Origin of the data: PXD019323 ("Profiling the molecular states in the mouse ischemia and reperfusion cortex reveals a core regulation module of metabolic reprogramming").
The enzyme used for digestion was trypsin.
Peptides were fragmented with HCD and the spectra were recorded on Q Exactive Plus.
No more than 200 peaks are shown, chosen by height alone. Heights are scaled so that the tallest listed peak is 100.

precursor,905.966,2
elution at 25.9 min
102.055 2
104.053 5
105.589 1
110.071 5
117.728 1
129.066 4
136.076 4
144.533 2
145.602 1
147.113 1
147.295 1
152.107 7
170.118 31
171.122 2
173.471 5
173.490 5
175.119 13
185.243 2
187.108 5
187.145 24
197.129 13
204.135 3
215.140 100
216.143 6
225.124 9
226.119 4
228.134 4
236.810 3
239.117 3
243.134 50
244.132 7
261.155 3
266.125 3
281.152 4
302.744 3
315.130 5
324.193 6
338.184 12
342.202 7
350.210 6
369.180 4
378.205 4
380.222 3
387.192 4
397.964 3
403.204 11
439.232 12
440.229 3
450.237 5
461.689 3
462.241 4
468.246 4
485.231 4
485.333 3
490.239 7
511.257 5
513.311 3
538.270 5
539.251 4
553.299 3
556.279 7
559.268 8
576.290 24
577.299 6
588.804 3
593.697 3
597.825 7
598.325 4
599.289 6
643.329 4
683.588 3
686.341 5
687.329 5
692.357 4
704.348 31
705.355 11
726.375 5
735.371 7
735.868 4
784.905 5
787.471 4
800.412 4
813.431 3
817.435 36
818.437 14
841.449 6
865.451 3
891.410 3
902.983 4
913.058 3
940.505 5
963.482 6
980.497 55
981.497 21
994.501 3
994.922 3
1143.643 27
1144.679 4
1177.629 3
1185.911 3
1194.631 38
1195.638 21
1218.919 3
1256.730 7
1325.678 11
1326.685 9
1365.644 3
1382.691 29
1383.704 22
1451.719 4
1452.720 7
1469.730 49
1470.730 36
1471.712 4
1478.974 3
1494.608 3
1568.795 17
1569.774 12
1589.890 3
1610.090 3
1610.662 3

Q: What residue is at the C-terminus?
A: R, arginine.

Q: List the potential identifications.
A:
1. EIVSGMK(+86.04)YIQHTYR (prob. 90%)

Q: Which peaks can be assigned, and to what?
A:
* 102.06 = a1+
* 104.05 = immonium M
* 110.07 = immonium H
* 136.08 = immonium Y
* 175.12 = y1+
* 187.11 = internal VS
* 215.14 = a2+
* 216.14 = a2+ isotope
* 225.12 = b2-H2O+
* 226.12 = internal VSG-H2O
* 239.12 = internal HT
* 243.13 = b2+
* 244.13 = internal VSG
* 266.13 = internal QH
* 324.19 = b3-H2O+
* 338.18 = y2+
* 342.20 = b3+
* 350.21 = internal K(+86.04)Y-CO
* 378.21 = internal K(+86.04)Y
* 403.20 = internal GMK(+86.04)
* 439.23 = y3+
* 468.25 = b5-H2O+
* 559.27 = y4-NH3+
* 576.29 = y4+
* 588.80 = y8-H2O++
* 597.83 = y8++
* 598.33 = y8++ isotope
* 599.29 = b6-H2O+
* 686.34 = y5-H2O+
* 687.33 = y5-NH3+
* 704.35 = y5+
* 705.36 = y5+ isotope
* 735.37 = y11++
* 735.87 = y11++ isotope
* 784.91 = y12++
* 800.41 = y6-NH3+
* 813.43 = b7-H2O+
* 817.44 = y6+
* 818.44 = y6+ isotope
* 841.45 = y13++
* 963.48 = y7-NH3+
* 980.50 = y7+
* 981.50 = y7+ isotope
* 994.50 = b8+
* 1194.63 = y8+
* 1195.64 = y8+ isotope
* 1325.68 = y9+
* 1326.69 = y9+ isotope
* 1382.69 = y10+
* 1383.70 = y10+ isotope
* 1451.72 = y11-H2O+
* 1452.72 = y11-NH3+
* 1469.73 = y11+
* 1470.73 = y11+ isotope
* 1568.80 = y12+

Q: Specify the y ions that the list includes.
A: y1, y2, y3, y4, y5, y6, y7, y8, y9, y10, y11, y12 and y13.